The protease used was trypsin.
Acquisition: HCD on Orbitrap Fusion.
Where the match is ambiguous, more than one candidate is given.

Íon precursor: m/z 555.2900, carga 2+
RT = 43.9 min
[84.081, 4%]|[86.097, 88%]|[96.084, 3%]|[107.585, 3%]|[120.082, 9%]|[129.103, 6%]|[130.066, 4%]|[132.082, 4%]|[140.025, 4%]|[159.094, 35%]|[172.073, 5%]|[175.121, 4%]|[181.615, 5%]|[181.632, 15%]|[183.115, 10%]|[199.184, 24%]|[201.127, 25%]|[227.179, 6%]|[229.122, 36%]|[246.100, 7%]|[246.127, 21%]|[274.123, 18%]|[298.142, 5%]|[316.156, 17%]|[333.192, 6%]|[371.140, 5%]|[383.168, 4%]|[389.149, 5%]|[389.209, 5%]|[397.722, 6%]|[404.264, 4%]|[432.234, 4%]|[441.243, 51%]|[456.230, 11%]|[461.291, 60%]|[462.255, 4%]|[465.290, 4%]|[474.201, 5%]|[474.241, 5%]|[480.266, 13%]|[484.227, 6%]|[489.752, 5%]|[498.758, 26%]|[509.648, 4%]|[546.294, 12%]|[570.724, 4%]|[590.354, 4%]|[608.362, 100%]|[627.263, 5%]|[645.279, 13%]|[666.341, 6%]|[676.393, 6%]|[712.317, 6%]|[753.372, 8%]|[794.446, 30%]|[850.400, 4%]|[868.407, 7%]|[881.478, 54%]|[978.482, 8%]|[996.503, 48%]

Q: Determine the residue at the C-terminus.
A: K (lysine).

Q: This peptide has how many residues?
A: 9 residues long.

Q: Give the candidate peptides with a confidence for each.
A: IDSWFGTRK (99%)

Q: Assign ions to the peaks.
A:
ion	m/z
immonium K-NH3	84.081
immonium L/I	86.097
immonium F	120.082
y1-H2O	129.103
immonium W	159.094
a2	201.127
b2	229.122
int SW-CO	246.127
int SW	274.123
b3-H2O	298.142
b3	316.156
int DSW-H2O	371.140
int DSW	389.149
y6-NH3++	389.209
y6++	397.722
y3	404.264
y7-H2O++	432.234
y7++	441.243
y4	461.291
int FGTR	462.255
b4-H2O	484.227
y8-H2O++	489.752
y8++	498.758
parent-H2O++	546.294
y5-H2O	590.354
y5	608.362
y6	794.446
y7	881.478
y8	996.503